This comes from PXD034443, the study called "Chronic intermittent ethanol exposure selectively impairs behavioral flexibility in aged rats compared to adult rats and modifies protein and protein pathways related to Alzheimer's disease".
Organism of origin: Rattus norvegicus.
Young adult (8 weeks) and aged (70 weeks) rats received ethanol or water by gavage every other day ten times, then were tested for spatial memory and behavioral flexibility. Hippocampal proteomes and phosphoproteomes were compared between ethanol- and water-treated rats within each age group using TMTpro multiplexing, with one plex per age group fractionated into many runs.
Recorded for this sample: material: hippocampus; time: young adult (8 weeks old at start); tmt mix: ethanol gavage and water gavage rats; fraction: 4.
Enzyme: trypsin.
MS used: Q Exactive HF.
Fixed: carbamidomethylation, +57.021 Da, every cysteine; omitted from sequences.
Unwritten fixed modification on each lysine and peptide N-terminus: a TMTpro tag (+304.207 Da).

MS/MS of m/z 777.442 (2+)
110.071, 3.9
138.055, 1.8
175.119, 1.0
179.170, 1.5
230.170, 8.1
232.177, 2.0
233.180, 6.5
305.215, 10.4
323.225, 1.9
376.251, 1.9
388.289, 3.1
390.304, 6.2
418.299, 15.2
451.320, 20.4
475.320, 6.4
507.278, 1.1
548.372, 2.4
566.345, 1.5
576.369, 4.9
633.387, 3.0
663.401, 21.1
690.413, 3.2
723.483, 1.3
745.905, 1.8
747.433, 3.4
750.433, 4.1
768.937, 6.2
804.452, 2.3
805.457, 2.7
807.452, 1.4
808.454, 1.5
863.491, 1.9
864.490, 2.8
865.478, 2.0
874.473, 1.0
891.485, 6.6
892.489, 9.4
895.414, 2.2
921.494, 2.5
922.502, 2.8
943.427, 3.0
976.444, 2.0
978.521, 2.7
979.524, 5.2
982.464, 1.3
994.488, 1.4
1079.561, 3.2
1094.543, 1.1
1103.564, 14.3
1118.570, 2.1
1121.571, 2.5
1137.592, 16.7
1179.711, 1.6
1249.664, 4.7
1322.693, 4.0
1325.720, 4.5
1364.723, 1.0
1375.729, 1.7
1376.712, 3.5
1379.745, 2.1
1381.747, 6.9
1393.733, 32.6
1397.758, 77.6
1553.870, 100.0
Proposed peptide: LGTGGGGSPDK, 99%
PTMs: only the fixed ones; Molecular formula: C54[13C]14H114N14[15N]4O22; Calculated mass: 1552.8706 Da; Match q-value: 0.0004; Protein: E3 ubiquitin-protein ligase CHIP (Stub1, A6HD62); Position in protein: 13-23; Protein's organism: Rattus norvegicus; Measured neutral mass: 1552.869 Da; Residues the ladder does not order: none
Marked peaks: y(1) 451.320 | y(2) 566.345 | y(3) 663.401 | y(4) 750.433 | y(5) 807.452 | y(7) 921.494 | y(8) 978.521 | y(9) 1079.561 | b(1) 418.299 | b(2) 475.320 | b(3) 576.369 | b(4) 633.387 | b(5) 690.413 | b(6) 747.433 | b(7) 804.452 | b(8) 891.485 | b(10) 1103.564 | y(10)-H2O 1118.570 | a(1) 390.304 | a(3) 548.372 | a(8) 863.491 | precursor-NH3^2 768.937 | precursor 1553.870 | whole tag 305.215 | y(7)+i 922.502